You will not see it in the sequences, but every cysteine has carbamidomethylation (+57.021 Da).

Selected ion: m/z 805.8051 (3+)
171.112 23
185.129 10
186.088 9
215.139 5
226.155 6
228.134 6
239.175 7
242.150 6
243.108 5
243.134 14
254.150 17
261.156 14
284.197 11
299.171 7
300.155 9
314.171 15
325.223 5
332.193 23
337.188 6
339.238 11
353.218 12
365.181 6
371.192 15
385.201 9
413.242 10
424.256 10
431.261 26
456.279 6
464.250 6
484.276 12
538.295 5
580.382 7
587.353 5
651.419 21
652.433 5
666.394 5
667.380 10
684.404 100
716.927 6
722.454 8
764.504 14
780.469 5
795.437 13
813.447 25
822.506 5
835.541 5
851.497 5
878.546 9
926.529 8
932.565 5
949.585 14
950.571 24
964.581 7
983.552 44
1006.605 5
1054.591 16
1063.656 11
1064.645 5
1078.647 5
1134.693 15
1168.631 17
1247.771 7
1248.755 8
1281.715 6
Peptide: VAIEAPLKQIALNAGLEPGVVANK - very high
Chemical formula: C109H187N29O32 | Matched intensity: 81% | Bond coverage: 18 of 23 | Observed mass: 2414.393 Da | Residues whose order the peaks leave open: V1-A2, P6-K8, G19-V20, N23-K24
Assigned peaks: 171.11 = b2, 185.13 = internal AI, 186.09 = internal NA, 215.14 = internal IE-CO, 228.13 = internal LN, 242.15 = internal QI, 243.11 = internal NAG, 243.13 = internal IE, 254.15 = internal PGV, 261.16 = y2, 284.20 = b3, 299.17 = internal ALN, 300.16 = internal GLE, 314.17 = internal AIE, 332.19 = y3, 339.24 = internal PLK, 353.22 = internal PGVV, 371.19 = internal AGLE, 413.24 = b4, 424.26 = internal PGVVA, 431.26 = y4, 456.28 = a5, 484.28 = b5, 538.30 = internal PGVVAN, 580.38 = internal PLKQI, 587.35 = y6, 651.42 = internal PLKQIA, 667.38 = y7-NH3, 684.40 = y7, 716.93 = b14++, 795.44 = y8-H2O, 813.45 = y8, 822.51 = b8, 926.53 = y9, 932.57 = b9-H2O, 950.57 = b9, 983.55 = y10, 1054.59 = y11, 1063.66 = b10, 1134.69 = b11, 1168.63 = y12, 1247.77 = b12, 1281.72 = y13

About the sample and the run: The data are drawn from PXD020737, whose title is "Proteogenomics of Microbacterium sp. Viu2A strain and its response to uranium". The sample was prepared from Microbacterium sp. Sample details: strain: Viu2A. Cleavage enzyme: trypsin. Note that the instrument was Q Exactive HF.